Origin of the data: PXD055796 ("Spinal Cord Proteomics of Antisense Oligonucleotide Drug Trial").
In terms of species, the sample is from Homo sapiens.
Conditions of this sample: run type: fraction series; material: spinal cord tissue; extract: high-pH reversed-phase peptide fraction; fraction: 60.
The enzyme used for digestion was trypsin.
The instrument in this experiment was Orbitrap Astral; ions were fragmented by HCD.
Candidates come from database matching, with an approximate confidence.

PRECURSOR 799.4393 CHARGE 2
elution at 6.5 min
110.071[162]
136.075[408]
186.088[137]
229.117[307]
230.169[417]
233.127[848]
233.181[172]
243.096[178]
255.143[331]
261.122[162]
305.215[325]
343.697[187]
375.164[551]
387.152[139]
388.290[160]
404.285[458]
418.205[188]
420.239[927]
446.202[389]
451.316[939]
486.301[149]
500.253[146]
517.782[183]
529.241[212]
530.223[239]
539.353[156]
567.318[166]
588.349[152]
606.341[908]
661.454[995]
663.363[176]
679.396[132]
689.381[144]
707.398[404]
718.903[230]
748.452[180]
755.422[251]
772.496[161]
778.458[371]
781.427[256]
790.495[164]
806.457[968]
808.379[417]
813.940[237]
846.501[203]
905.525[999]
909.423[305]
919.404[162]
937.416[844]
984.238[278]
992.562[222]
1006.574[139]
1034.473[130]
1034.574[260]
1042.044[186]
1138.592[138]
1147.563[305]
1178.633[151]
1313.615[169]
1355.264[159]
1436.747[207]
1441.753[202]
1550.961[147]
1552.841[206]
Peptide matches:
#1 (tmtpro)-DWSDEPIK(tmtpro) - 0.50
#2 (tmtpro)-DWSDEPLK(tmtpro) - 0.50
Assigned peaks (best match): 905.525 [y5] | 661.454 [y3] | 451.316 [y1] | 420.239 [b1] | 937.416 [b5] | 808.379 [b4] | 305.215 [tag ion] | 1147.563 [b7] | 909.423 [a5] | 992.562 [y6] | 790.495 [y4] | 919.404 [b5-H2O] | 772.496 [y4-H2O] | 1178.633 [y7] | 1034.473 [b6]